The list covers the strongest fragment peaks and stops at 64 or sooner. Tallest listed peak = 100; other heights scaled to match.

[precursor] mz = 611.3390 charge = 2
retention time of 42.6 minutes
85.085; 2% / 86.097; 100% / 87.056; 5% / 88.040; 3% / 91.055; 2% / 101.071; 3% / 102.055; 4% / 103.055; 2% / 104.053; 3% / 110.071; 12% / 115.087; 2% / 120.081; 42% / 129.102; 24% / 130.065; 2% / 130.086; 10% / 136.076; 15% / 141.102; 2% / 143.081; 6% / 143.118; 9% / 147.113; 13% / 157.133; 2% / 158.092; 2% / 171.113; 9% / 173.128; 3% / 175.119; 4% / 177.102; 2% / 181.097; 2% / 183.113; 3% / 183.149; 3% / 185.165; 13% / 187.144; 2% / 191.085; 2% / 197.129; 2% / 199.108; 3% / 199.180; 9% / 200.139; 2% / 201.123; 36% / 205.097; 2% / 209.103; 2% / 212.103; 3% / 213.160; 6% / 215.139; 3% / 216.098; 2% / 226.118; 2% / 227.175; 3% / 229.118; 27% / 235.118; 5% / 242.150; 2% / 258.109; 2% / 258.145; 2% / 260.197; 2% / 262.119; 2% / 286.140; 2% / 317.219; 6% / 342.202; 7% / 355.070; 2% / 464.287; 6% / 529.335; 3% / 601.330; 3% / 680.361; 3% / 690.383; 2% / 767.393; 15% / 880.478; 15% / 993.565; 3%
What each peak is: y1 +K = 147.113, y2 +L = 260.197, y3 +G = 317.219, y4 +F = 464.287, y6 +SE = 680.361, y7 +S = 767.393, y8 +I = 880.478, y9 +I = 993.565, b2 +DL = 229.118, b3 +I = 342.202, y1-H2O = 129.102, y1-NH3 = 130.086, a1 = 88.040, a2 = 201.123, internal GL-CO = 143.118, internal GL = 171.113, internal FG-CO = 177.102, internal LI-CO = 199.180, internal FG = 205.097, internal LI = 227.175, imm. L/I = 86.097, imm. E = 102.055, imm. F = 120.081
Best hit: DLIISSEFGLK
P(correct): 99%
Chemical formula: C56H92N12O18
Explained intensity: 71%
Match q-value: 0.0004
Protein match: Uncharacterized protein (PF3D7_0707200, C0H4L9)
Protein positions: 837-847
Organism: Plasmodium falciparum
Neutral mass: 1220.663 Da
Stretches of unproven order: D1-L2, S6-E7

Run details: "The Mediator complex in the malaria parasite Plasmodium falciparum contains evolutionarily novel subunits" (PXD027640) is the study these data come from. Source species: Plasmodium falciparum 3D7. Sample details: strain: 3D7; genotype: PfMed31 HA-tagged; treatment: bait: PfMed31-HA. Protease for the digest: trypsin. The peptides were measured on Q Exactive.